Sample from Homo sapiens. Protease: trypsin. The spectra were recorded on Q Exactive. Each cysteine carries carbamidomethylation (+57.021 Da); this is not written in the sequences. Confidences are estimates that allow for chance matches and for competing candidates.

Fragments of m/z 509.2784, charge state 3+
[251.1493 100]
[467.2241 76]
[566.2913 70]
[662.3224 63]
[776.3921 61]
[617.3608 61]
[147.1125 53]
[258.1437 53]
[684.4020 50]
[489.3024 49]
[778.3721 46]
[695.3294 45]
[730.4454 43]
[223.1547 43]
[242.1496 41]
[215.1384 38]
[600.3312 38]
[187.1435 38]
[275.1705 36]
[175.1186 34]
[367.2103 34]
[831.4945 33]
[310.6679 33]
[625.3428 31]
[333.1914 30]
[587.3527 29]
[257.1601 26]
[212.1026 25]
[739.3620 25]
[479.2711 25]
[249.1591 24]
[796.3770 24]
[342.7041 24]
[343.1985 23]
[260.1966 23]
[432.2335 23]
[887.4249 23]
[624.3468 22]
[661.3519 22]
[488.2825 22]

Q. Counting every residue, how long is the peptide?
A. Its length is 13 residues.

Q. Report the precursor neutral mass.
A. The neutral mass is 1524.813 Da, from (m/z − 1.00728) × 3.

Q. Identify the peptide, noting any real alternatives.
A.
- HLSEVETLQTLQK | confident, 99%

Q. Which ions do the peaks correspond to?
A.
147.1125  y1
187.1435  int(TL-CO)
215.1384  int(TL)
223.1547  a2
242.1496  int(LQ)
251.1493  b2
257.1601  y2-H2O
258.1437  y2-NH3
275.1705  y2
343.1985  int(TLQ)
467.2241  b4
489.3024  y4
566.2913  b5
600.3312  y5-NH3
617.3608  y5
695.3294  b6
730.4454  y6
778.3721  b7-H2O
796.3770  b7
831.4945  y7

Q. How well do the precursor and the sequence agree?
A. With a calculated m/z of 509.2789, the error comes to -0.9 ppm.

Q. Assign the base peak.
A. m/z 251.1493 = b2; the first 2 residues (HL), charge 1+.

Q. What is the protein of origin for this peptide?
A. Serine/threonine-protein kinase WNK4 (WNK4, Q96J92), residues 1145 to 1157.